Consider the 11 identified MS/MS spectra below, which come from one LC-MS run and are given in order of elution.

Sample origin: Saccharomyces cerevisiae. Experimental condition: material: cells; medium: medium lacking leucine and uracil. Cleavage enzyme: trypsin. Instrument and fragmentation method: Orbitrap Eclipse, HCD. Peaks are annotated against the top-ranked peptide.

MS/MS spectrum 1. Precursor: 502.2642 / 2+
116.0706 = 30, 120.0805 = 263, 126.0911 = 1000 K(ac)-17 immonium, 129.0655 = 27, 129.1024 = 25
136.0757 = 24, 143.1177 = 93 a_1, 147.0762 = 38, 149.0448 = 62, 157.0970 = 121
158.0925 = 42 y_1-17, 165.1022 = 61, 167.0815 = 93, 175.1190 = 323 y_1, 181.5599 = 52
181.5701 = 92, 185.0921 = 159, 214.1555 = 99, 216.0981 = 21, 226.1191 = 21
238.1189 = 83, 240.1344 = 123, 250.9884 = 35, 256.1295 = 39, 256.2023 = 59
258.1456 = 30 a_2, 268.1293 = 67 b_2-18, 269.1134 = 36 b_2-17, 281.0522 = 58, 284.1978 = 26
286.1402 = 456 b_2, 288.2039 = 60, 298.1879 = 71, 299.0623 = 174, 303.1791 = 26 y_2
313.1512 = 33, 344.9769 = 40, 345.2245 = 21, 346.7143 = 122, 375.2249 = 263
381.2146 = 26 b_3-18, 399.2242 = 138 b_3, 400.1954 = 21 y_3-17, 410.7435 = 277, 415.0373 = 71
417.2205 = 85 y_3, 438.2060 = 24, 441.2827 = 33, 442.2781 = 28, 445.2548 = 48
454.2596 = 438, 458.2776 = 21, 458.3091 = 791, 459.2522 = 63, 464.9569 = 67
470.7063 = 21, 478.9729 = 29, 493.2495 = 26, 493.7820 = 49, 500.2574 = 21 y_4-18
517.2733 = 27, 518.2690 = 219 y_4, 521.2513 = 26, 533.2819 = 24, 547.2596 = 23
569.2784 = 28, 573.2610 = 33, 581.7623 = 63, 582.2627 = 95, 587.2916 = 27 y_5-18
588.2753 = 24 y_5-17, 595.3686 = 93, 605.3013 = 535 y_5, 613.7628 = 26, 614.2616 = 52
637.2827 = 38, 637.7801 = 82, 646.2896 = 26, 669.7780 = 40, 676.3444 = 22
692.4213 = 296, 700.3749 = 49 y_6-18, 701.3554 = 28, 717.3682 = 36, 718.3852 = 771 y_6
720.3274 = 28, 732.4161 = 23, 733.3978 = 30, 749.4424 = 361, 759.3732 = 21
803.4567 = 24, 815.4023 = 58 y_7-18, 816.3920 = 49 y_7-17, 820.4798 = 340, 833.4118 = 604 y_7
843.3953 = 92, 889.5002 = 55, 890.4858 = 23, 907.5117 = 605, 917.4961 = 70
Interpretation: K[+42.0106]DLSTNQR
Probability: 99%
Alternative assignments: -

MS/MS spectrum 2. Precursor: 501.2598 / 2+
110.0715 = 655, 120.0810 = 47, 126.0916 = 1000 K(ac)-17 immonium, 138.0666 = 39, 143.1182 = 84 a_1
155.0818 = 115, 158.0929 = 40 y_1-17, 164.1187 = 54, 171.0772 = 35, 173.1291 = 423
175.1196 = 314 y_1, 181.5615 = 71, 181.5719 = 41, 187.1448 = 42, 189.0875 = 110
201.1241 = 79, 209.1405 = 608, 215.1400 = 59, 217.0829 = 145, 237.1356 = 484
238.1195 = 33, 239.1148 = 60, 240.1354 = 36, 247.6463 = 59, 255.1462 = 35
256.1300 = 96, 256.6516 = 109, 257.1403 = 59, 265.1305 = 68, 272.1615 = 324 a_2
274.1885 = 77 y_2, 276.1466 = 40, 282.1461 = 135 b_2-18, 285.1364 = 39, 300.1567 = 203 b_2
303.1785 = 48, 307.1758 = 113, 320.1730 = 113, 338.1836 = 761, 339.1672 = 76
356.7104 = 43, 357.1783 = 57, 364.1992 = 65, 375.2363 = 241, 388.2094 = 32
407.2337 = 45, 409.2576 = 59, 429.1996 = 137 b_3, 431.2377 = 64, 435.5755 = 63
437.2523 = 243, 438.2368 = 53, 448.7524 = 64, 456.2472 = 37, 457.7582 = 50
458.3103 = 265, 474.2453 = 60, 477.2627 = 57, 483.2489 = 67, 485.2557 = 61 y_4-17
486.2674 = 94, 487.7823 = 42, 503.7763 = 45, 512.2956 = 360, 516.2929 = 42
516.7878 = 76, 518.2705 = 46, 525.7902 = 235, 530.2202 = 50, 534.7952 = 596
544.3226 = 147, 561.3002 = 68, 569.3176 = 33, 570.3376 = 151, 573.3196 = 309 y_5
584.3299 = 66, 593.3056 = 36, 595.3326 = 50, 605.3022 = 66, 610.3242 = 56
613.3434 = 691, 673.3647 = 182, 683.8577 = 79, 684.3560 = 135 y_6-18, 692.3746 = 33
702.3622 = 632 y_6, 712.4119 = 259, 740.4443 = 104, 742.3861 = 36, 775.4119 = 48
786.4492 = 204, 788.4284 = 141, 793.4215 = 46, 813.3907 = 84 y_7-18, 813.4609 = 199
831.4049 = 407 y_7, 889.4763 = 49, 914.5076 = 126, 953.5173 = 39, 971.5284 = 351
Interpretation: K[+42.0106]EEAPMVR
Probability: 99%
Alternative assignments: -

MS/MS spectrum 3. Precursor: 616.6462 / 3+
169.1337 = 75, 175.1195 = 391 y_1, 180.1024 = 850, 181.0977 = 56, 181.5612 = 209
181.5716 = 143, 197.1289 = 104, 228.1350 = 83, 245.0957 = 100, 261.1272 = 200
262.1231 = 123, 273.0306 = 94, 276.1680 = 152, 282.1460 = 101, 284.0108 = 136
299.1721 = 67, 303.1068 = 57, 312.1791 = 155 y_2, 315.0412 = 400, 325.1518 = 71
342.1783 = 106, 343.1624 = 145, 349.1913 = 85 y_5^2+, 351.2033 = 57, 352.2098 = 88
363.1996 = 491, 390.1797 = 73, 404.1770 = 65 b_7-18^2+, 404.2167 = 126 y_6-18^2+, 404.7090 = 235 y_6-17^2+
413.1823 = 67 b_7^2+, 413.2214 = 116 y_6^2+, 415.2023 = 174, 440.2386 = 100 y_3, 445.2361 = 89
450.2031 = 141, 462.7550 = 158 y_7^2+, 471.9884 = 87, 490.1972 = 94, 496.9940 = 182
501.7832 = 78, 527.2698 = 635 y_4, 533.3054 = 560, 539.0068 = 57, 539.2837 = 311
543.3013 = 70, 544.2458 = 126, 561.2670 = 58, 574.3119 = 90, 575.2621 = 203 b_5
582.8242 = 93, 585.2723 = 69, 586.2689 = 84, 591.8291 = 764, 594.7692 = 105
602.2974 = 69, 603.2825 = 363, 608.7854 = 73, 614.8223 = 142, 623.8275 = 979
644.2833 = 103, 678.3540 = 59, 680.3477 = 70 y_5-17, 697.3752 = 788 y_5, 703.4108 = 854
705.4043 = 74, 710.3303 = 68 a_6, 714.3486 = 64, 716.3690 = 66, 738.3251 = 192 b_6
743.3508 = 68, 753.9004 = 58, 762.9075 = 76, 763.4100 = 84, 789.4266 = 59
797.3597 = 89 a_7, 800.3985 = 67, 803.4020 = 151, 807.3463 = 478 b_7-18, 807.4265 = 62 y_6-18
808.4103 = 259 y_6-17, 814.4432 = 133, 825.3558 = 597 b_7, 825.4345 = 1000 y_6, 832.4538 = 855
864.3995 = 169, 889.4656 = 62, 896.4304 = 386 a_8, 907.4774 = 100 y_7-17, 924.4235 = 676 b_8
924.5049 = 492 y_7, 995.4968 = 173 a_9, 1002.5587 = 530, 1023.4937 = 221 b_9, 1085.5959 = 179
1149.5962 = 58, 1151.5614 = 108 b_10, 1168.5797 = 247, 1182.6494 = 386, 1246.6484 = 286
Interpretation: GRETMYSVVQK[+42.0106]SQHR
Probability: 99%
Alternative assignments: -

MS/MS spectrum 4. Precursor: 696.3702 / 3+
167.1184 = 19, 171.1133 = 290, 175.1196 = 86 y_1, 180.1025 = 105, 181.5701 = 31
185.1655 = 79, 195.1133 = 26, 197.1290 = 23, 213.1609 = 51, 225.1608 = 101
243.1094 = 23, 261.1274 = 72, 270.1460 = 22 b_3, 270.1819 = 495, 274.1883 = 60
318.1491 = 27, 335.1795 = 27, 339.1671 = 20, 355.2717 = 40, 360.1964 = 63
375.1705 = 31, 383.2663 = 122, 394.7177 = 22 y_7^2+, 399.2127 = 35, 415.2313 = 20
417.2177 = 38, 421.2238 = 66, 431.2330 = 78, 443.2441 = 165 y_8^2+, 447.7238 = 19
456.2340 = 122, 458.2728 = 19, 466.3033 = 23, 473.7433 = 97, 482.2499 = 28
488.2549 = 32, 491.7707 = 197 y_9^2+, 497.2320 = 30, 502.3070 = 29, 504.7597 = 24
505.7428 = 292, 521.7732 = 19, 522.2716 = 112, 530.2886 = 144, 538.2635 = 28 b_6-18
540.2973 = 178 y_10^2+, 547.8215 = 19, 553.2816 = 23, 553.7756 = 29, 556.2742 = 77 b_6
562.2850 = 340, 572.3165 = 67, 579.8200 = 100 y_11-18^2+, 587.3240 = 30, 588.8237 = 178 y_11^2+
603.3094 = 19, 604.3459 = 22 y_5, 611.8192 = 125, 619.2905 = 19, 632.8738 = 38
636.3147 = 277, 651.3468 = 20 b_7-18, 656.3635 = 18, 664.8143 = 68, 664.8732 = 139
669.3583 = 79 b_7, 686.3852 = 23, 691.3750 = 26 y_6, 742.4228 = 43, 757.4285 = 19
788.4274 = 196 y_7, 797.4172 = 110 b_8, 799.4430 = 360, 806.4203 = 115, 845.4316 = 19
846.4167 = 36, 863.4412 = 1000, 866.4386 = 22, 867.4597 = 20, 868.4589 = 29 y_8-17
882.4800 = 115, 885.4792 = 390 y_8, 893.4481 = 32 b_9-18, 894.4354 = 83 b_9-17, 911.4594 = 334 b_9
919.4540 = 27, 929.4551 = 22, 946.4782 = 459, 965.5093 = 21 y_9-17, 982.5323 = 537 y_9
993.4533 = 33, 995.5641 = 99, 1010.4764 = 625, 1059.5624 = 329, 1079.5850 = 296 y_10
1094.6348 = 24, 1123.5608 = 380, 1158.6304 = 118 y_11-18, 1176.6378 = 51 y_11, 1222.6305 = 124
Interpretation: APTASQLQNPPPPPSTTK[+42.0106]GR
Probability: 98%
Alternative assignments: -

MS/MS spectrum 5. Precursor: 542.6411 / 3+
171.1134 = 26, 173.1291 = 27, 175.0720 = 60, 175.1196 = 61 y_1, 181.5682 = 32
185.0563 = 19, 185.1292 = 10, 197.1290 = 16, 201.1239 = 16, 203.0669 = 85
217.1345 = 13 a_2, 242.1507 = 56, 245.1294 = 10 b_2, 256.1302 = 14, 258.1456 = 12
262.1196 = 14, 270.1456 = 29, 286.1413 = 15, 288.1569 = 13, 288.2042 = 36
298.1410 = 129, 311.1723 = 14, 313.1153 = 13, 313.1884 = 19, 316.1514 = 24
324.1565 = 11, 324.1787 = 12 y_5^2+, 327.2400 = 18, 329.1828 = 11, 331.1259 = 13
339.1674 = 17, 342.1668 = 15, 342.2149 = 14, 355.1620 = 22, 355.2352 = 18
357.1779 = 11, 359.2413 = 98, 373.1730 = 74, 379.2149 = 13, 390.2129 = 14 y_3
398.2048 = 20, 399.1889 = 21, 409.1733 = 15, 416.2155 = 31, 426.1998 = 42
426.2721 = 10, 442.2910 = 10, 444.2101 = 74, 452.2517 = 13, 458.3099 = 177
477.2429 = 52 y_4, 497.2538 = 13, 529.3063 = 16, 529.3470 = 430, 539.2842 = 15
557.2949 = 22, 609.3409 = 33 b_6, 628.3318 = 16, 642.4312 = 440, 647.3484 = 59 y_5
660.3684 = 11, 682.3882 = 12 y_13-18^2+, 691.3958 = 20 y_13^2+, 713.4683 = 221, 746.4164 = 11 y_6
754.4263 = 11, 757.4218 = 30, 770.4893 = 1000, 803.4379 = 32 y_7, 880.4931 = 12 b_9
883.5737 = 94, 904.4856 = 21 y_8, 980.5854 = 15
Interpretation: FPPPGILTGVK[+42.0106]SNTR
Probability: 90%
Alternative assignments: -
Likely also present: DSLGALAVAIR, charge 2, m/z 543.32; its peaks: 203.0669 is b_2 | 288.2042 is y_2 | 316.1514 is b_3 | 359.2413 is y_3 | 373.1730 is b_4 | 444.2101 is b_5 | 458.3099 is y_4 | 529.3470 is y_5 | 557.2949 is b_6 | 628.3318 is b_7 | 642.4312 is y_6 | 713.4683 is y_7 | 770.4893 is y_8 | 883.5737 is y_9

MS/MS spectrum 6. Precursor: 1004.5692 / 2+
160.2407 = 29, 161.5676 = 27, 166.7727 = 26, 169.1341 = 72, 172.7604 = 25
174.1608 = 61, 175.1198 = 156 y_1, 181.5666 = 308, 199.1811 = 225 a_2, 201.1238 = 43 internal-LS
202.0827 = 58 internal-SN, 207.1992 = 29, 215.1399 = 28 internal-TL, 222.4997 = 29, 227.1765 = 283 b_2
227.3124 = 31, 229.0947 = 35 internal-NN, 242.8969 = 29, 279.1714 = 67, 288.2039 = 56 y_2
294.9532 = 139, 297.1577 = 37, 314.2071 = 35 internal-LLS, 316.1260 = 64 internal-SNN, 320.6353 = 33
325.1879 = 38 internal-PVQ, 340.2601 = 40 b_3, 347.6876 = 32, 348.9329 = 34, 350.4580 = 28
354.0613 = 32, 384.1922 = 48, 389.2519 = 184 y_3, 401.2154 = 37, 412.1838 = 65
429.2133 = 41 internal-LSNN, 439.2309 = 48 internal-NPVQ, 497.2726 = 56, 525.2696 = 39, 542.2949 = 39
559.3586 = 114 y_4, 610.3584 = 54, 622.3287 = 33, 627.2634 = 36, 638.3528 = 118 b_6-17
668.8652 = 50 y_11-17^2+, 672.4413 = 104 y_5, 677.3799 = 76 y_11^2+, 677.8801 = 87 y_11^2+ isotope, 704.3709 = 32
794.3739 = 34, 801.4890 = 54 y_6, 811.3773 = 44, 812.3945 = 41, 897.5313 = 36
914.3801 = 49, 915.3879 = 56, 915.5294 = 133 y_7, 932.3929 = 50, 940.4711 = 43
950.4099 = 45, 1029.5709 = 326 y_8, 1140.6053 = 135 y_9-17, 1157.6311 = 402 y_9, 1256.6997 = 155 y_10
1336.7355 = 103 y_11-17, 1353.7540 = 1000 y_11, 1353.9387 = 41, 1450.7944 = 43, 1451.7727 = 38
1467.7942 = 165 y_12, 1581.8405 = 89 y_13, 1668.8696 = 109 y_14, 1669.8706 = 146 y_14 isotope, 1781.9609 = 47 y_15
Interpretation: LLLSNNPVQNNELK[+42.0106]TLR
Probability: 99%
Alternative assignments: -

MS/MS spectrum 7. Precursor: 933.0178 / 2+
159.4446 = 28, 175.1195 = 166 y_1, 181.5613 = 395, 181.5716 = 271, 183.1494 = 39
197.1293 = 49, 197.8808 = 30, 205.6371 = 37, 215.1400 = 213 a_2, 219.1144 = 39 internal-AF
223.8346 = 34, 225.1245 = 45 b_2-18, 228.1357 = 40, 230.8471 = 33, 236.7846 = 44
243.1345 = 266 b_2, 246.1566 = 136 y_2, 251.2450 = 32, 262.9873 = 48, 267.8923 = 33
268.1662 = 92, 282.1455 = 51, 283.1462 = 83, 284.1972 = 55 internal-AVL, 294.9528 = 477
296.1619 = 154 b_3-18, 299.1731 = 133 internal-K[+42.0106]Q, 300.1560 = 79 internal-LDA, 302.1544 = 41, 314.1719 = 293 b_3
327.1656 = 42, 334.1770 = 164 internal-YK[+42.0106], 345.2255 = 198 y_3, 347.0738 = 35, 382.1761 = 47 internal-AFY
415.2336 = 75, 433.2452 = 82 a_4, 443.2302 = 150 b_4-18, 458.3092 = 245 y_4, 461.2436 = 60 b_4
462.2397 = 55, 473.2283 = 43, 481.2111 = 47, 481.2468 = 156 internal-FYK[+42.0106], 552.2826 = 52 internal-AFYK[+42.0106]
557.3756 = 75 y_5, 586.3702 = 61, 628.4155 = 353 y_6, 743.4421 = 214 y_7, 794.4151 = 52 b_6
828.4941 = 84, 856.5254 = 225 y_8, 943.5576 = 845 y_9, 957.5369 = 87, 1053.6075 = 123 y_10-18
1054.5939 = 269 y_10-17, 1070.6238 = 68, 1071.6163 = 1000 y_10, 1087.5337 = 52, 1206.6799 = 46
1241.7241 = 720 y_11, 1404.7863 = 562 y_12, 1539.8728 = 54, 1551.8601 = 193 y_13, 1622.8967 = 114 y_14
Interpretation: ELAFYK[+42.0106]QSLDAVLVAR
Probability: 99%
Alternative assignments: -

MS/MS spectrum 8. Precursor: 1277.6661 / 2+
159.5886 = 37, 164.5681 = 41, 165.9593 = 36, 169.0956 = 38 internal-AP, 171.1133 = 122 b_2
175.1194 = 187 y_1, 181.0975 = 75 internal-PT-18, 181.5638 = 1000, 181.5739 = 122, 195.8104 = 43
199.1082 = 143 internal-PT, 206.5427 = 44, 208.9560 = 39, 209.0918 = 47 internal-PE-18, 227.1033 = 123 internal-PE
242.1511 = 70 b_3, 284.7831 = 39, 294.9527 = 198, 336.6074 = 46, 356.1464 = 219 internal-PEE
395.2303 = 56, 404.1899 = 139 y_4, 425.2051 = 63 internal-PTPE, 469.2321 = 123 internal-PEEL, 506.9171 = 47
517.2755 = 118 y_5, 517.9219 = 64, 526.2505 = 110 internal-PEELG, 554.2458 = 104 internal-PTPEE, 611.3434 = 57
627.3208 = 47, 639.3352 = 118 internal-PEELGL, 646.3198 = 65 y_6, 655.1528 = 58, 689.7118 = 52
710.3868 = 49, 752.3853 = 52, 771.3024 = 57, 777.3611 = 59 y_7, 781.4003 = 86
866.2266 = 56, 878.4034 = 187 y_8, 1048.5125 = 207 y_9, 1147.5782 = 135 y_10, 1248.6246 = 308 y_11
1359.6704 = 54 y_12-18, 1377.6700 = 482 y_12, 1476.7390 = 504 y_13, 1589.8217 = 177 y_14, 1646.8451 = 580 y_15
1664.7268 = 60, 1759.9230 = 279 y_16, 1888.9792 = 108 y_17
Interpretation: LGAPTPEELGLVETVK[+42.0106]TMEIGGDR
Probability: 99%
Alternative assignments: -

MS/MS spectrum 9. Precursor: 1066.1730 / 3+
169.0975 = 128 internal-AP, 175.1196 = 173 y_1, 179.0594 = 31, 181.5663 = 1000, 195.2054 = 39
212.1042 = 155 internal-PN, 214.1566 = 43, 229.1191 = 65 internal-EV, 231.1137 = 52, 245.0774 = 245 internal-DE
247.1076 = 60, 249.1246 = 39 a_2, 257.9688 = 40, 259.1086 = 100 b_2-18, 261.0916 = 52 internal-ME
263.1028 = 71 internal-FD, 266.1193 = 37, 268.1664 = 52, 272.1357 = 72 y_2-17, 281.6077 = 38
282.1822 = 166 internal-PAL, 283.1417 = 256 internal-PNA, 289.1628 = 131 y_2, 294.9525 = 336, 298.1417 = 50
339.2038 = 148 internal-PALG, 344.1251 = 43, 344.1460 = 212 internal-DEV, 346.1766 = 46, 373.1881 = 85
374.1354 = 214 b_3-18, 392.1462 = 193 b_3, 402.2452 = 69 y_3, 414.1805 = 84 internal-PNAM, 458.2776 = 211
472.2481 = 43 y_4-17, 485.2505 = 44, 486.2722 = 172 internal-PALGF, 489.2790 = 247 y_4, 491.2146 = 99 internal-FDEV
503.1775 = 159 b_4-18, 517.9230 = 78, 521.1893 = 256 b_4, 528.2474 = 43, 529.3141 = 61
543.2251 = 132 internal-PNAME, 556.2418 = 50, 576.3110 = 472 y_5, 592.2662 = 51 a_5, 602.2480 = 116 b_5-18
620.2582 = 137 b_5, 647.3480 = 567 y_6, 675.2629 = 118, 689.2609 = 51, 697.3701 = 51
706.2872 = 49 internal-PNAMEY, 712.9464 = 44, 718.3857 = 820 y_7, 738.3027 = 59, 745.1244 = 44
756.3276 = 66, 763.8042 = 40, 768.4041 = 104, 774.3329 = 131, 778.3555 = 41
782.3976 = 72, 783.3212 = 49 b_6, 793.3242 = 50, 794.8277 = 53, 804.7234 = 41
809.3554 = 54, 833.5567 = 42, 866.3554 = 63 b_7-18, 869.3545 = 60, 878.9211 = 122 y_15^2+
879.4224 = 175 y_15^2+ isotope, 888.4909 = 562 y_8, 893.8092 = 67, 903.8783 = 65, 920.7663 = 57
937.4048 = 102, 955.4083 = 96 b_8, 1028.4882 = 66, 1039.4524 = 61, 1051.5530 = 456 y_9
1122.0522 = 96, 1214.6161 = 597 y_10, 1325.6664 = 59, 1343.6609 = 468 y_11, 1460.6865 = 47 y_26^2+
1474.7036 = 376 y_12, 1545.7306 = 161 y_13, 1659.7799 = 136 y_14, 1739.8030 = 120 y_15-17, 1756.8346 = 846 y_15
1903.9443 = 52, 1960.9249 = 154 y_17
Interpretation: EFDEVYTAPALGFPNAMEYYK[+42.0106]AASSINR
Probability: 99%
Alternative assignments: -

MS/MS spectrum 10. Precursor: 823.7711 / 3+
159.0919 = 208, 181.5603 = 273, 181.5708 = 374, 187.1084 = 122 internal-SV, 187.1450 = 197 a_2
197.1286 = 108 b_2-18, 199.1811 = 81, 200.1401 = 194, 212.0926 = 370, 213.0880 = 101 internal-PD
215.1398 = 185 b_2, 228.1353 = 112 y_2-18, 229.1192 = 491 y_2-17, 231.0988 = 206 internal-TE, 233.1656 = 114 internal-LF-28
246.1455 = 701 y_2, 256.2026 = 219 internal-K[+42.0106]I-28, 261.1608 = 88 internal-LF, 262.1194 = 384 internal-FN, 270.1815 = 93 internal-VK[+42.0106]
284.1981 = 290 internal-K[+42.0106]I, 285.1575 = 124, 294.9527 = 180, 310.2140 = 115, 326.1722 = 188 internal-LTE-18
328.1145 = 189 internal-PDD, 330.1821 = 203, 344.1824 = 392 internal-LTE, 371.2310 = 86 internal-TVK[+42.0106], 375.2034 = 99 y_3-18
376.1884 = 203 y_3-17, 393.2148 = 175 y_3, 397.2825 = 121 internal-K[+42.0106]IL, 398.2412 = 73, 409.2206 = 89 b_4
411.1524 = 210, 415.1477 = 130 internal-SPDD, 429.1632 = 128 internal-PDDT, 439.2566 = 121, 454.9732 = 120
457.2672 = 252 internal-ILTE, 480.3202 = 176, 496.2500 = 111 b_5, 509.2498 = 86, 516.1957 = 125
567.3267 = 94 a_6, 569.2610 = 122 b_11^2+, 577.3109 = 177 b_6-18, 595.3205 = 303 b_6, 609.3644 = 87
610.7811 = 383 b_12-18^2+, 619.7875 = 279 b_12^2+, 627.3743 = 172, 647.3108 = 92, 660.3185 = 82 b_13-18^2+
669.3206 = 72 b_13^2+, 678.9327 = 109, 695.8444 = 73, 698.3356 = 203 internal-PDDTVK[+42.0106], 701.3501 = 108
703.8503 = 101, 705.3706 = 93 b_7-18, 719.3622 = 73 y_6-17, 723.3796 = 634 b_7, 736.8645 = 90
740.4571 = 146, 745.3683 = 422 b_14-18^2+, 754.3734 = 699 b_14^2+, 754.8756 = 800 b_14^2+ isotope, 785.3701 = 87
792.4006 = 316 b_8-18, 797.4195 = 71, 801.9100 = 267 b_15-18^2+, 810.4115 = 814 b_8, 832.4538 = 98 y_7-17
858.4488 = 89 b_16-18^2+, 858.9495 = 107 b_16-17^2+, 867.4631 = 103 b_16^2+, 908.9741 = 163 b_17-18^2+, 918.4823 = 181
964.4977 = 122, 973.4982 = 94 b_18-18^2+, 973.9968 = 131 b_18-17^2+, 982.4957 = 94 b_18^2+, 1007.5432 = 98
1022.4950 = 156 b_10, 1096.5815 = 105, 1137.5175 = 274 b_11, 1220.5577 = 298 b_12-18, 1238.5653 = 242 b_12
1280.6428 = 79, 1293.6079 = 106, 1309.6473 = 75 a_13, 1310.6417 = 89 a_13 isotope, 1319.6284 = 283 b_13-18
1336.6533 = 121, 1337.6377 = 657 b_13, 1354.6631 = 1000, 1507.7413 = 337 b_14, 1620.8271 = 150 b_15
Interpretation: TIGHSVQSPDDTVK[+42.0106]ILTELFNL
Probability: 99%
Alternative assignments: -

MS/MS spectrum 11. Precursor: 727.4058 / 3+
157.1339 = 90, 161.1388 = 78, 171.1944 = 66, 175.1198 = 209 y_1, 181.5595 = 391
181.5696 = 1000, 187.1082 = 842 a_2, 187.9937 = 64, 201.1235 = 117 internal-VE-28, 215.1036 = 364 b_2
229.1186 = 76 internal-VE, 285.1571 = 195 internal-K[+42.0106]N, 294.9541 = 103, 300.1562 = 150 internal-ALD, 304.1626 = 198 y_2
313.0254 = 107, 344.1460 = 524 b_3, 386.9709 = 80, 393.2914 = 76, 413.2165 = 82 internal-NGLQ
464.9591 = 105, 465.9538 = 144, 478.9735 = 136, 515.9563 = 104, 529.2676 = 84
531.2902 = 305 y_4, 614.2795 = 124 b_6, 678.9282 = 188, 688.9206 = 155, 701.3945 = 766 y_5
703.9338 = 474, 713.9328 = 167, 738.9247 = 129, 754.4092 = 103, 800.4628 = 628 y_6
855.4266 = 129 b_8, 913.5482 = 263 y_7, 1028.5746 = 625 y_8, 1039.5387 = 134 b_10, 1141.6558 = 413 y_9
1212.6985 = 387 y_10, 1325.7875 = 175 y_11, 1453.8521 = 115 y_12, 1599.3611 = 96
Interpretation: DVEVNGLQIALDLVK[+42.0106]NIER
Probability: 99%
Alternative assignments: -